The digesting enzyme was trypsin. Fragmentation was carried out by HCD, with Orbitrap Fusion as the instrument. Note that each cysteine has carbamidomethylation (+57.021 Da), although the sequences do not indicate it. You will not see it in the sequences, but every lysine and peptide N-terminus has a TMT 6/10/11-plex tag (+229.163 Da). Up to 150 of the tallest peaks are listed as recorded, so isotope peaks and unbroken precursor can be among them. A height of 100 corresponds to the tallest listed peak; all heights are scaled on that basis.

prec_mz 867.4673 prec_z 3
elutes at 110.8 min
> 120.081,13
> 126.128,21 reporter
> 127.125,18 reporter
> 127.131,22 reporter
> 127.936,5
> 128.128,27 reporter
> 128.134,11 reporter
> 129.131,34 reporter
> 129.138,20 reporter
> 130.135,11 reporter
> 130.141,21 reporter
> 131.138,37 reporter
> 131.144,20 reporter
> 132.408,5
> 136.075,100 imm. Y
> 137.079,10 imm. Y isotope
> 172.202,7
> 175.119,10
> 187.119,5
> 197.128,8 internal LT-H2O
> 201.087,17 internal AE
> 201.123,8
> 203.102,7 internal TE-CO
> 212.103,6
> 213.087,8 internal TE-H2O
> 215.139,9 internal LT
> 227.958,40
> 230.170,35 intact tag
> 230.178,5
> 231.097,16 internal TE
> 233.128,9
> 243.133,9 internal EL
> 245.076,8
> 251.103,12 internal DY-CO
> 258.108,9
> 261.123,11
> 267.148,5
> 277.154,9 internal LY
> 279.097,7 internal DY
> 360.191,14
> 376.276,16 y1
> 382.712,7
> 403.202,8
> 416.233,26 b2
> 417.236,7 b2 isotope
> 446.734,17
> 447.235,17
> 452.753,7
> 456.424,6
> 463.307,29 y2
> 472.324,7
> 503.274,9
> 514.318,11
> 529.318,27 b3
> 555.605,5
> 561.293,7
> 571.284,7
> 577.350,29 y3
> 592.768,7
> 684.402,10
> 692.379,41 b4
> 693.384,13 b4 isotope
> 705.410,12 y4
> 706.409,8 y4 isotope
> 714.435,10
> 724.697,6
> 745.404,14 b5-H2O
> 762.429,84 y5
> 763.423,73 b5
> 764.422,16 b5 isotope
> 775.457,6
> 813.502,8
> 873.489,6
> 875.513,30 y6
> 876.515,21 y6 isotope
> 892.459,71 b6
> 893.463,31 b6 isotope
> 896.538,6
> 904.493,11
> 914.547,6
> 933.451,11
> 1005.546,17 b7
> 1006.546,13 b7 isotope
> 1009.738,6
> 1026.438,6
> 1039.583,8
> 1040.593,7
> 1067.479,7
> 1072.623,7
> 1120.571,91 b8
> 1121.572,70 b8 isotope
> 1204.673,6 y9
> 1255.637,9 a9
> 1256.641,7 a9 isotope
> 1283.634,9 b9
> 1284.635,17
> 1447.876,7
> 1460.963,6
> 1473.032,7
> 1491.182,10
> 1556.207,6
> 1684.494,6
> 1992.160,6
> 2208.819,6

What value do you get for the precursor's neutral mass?
2599.380 Da; that is (m/z − 1.00728) times 3.

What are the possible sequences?
ADLYAELDYLTEVIGQNSK - 0.99

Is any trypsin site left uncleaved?
No missed sites.

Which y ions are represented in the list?
y1, y2, y3, y4, y5, y6 and y9.